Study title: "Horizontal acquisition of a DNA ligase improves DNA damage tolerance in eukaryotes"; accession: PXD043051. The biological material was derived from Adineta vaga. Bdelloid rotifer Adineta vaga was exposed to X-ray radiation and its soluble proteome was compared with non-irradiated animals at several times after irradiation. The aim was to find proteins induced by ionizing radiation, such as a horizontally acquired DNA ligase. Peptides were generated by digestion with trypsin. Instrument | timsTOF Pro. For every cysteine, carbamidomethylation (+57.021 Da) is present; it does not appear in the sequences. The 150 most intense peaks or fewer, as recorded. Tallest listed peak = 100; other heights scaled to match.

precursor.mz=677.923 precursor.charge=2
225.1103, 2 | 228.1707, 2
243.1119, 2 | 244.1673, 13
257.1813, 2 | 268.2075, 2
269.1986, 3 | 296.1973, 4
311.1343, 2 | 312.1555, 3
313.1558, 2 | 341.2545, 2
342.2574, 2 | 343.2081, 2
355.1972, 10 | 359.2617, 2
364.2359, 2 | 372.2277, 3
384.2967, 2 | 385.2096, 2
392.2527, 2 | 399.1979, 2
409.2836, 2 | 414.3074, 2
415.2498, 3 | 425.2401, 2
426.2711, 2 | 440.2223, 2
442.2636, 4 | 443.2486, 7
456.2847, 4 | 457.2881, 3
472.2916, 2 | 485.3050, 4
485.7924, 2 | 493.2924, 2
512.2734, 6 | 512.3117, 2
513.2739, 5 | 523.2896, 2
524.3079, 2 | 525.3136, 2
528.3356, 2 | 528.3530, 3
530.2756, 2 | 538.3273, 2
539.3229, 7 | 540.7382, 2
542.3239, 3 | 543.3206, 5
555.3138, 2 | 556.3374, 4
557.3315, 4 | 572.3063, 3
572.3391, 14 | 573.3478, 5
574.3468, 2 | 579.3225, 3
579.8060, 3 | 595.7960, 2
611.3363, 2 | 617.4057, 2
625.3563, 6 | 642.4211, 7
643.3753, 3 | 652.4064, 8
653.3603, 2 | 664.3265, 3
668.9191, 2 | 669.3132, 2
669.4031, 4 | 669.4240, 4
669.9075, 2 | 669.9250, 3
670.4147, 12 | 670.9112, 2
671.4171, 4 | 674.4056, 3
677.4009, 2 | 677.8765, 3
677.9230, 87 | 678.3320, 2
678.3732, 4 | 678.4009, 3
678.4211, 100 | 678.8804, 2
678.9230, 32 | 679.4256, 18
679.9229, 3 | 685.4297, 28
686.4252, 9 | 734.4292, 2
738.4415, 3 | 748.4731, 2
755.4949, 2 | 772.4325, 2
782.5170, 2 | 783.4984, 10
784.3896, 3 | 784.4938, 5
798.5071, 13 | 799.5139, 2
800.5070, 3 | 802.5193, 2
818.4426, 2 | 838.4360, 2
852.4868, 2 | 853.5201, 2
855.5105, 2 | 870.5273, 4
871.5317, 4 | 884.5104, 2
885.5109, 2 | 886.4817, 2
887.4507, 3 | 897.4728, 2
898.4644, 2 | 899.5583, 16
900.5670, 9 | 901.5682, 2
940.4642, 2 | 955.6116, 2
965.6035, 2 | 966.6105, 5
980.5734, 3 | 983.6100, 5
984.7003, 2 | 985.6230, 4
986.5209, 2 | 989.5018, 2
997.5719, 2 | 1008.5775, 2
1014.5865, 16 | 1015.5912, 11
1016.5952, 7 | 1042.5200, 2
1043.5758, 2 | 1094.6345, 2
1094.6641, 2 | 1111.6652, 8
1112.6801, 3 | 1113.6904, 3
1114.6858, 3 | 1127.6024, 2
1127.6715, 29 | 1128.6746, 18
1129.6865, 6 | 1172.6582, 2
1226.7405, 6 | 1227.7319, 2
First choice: KVLDTILSIQPK (99%)
Formula: C62H111N15O18; Matched intensity: 51%; Bonds covered: 10 of 11; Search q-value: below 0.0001; Neutral mass: 1353.831 Da
Annotation: 244.1673: y2; 372.2277: y3; 485.3050: y4; 572.3391: y5; 685.4297: y6; 798.5071: y7; 899.5583: y8; 1014.5865: y9; 1127.6715: y10; 1226.7405: y11; 228.1707: b2; 341.2545: b3; 456.2847: b4; 557.3315: b5; 670.4147: b6; 783.4984: b7; 392.2527: b7 2+; 870.5273: b8; 983.6100: b9; 1111.6652: b10; 556.3374: b10 2+; 355.1972: y3-NH3; 555.3138: y5-NH3; 997.5719: y9-NH3; 539.3229: b5-H2O; 652.4064: b6-H2O; 853.5201: b8-NH3; 965.6035: b9-H2O; 1094.6345: b10-NH3; 642.4211: a6; 668.9191: parent-H2O 2+; 669.4031: parent-NH3 2+; 677.9230: parent 2+; 442.2636: LSIQ internal; 443.2486: LDTI internal; 457.2881: b4 13C; 573.3478: y5 13C; 574.3468: y5 13C2; 669.9075: parent-NH3 2+ 13C; 671.4171: b6 13C; 799.5139: y7 13C; 871.5317: b8 13C; 900.5670: y8 13C; 901.5682: y8 13C2; 1015.5912: y9 13C; 1016.5952: y9 13C2; 1128.6746: y10 13C; 1129.6865: y10 13C2